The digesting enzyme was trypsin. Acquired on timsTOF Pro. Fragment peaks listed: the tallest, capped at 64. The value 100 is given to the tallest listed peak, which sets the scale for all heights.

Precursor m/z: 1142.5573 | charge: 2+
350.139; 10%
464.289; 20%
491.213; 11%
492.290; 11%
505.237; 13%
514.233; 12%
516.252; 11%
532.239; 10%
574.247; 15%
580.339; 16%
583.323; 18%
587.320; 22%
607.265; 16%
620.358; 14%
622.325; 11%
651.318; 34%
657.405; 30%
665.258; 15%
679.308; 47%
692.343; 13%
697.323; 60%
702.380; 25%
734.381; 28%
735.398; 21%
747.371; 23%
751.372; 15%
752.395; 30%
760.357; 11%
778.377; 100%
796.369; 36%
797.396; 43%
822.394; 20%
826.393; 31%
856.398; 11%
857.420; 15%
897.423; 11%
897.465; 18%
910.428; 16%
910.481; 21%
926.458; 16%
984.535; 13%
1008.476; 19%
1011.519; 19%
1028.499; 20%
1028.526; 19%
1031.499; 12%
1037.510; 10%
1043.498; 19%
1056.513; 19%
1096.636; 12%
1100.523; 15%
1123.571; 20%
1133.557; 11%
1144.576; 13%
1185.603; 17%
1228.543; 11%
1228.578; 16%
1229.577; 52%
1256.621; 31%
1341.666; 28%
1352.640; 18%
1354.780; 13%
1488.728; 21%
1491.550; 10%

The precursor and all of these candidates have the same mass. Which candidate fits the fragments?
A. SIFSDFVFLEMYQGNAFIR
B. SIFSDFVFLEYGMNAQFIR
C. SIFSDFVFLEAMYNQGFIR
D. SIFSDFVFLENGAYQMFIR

Answer: C

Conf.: almost certain
Marked peaks: y4 = 492.290, y5 = 620.358, y6 = 734.381, y7 = 897.465, y8 = 1028.499, y10 = 1228.578, y11 = 1341.666, y12 = 1488.728, b6 = 697.323, b10 = 1185.603, b11 = 1256.621, b5-H2O = 532.239, b6-H2O = 679.308, b7-H2O = 778.377, precursor-H2O^2 = 1133.557